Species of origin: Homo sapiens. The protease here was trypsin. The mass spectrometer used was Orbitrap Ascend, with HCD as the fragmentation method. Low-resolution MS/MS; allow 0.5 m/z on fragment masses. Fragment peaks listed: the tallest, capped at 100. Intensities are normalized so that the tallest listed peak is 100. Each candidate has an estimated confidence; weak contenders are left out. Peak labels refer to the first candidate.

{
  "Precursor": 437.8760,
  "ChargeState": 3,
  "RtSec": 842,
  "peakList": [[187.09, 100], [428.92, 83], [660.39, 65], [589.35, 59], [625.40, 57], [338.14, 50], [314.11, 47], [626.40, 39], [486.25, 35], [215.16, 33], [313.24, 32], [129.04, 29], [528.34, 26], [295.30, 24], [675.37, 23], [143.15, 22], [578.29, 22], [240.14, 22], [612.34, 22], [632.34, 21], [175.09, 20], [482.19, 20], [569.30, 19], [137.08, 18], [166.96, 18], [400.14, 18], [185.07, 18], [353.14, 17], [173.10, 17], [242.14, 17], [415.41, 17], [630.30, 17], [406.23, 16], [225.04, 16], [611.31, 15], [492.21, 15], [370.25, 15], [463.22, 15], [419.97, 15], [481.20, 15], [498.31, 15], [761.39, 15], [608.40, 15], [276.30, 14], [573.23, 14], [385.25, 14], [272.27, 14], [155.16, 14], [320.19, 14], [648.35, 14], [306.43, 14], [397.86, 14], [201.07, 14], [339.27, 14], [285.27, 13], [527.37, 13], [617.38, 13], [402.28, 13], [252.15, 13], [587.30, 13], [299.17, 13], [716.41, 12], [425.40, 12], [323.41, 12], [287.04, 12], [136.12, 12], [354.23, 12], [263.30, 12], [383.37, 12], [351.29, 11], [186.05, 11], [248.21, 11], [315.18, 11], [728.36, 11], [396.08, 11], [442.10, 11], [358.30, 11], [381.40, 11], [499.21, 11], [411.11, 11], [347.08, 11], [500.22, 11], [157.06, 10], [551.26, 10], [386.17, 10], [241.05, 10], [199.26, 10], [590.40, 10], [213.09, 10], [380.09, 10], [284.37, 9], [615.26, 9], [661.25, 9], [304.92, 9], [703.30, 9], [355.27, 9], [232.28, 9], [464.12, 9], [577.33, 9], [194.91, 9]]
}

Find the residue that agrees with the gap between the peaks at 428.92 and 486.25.
Difference 57.33, in line with glycine (G) (residue mass 57.02).

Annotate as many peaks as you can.
| m/z | ion |
|---|---|
| 185.07 | y1 +R[+10.0083] |
| 314.11 | y2 +E |
| 428.92 | y3 +D |
| 215.16 | y3^2 |
| 486.25 | y4 +G |
| 573.23 | y5 +S |
| 630.30 | y6 +G |
| 201.07 | b2 +IS |
| 338.14 | b3 +H |
| 370.25 | b8^2 |
| 173.10 | a2 |

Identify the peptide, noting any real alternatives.
* ISHLSGSGSGDER[+10.0083] (0.99)

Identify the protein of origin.
RNA-binding protein 15 (RBM15, Q96T37), residues 204 to 216.

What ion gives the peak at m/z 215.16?
The peak at m/z 215.16 belongs to y3^2, i.e. the last 3 residues (DER), charge 2+.

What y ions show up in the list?
y1, y2, y3, y4, y5 and y6.